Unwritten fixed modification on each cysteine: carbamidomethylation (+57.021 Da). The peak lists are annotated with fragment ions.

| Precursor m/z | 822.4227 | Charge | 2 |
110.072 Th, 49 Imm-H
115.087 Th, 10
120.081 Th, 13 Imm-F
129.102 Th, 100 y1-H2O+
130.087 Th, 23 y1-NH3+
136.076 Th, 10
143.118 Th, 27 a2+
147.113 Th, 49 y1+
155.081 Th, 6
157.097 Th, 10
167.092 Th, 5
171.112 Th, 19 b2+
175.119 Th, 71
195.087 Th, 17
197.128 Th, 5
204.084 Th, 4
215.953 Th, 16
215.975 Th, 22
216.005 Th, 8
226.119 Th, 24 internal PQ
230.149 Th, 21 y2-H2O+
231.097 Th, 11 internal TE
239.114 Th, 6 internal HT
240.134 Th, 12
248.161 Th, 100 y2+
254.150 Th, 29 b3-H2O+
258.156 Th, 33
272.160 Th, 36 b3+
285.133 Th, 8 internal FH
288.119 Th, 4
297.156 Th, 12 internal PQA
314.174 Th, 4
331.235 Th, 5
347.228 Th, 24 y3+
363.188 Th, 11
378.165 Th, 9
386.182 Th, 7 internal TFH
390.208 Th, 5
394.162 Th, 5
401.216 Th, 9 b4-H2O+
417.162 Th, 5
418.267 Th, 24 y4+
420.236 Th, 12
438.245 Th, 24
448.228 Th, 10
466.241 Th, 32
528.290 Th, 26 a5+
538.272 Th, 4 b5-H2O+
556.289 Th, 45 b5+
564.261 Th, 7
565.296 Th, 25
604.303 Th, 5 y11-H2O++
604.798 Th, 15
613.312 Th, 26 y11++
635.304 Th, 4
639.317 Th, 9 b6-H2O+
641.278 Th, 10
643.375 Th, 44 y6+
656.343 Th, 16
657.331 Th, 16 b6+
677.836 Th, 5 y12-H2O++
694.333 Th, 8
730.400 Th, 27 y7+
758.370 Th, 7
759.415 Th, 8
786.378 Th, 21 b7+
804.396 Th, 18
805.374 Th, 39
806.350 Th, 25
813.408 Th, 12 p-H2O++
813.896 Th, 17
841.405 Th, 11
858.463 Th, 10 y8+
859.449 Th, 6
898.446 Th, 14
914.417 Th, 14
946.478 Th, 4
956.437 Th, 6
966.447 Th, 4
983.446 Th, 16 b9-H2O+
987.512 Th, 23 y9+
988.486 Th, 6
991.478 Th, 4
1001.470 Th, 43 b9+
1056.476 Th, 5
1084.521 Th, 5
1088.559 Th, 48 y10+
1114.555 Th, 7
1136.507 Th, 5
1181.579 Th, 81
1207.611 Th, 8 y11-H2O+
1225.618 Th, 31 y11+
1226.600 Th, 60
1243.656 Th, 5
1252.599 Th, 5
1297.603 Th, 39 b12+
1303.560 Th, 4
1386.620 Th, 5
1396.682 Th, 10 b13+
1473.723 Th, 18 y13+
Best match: GITFHTEQSPQAVTK
How sure: very high, 99%
Not ruled out: n/a
Modified residues: none
Mass error: -0.4 ppm
Bond coverage: 12 of 14
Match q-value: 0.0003
Taxon: Brachypodium distachyon
Precursor neutral mass: 1642.831 Da
Order not shown by the fragments: G1-I2, P10-Q11

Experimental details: Origin (species): Brachypodium distachyon. Experimental condition: material: leaf; health: healthy; extract: co-immunoprecipitation eluate, in-gel trypsin digest. Cleaved with trypsin. The instrument used was Q Exactive HF. The peak lists were processed by MaxQuant, which moves fragments of known charge to their 1+ m/z.